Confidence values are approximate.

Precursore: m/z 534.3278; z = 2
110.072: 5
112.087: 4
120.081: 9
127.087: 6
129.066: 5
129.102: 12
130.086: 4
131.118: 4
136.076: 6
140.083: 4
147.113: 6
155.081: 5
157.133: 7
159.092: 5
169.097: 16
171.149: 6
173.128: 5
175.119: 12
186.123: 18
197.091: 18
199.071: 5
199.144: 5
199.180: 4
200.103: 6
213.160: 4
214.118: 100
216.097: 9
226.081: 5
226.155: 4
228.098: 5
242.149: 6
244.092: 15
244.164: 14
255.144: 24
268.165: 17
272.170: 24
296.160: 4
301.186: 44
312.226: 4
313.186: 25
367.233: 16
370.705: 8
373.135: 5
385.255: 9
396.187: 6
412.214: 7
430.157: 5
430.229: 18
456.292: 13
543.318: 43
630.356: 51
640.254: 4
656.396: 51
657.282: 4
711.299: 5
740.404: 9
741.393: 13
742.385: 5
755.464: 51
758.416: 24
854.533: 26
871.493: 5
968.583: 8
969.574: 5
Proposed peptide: VNVVIIEGPK (almost certain)
Modified residues: none | Molecular formula: C49H86N12O14 | Mass error: +2.2 ppm | Bond coverage: 9 of 9 | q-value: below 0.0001 | Measured neutral mass: 1066.641 Da
What each peak is: GP-CO internal (127.087) | y1-H2O (129.102) | y1-NH3 (130.086) | y1 (147.113) | GP internal (155.081) | VV-CO internal (171.149) | a2 (186.123) | b2-NH3 (197.091) | VV internal (199.144) | VI internal (213.160) | b2 (214.118) | y2-H2O (226.155) | y2 (244.164) | b3-NH3 (296.160) | y3 (301.186) | VVI internal (312.226) | b3 (313.186) | y4-H2O (412.214) | y4 (430.229) | y5 (543.318) | y6 (656.396) | y7 (755.464) | y8 (854.533) | y9 (968.583)

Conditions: Proteolysis: trypsin. The peptide ions were fragmented by HCD; the mass spectrometer was Q Exactive.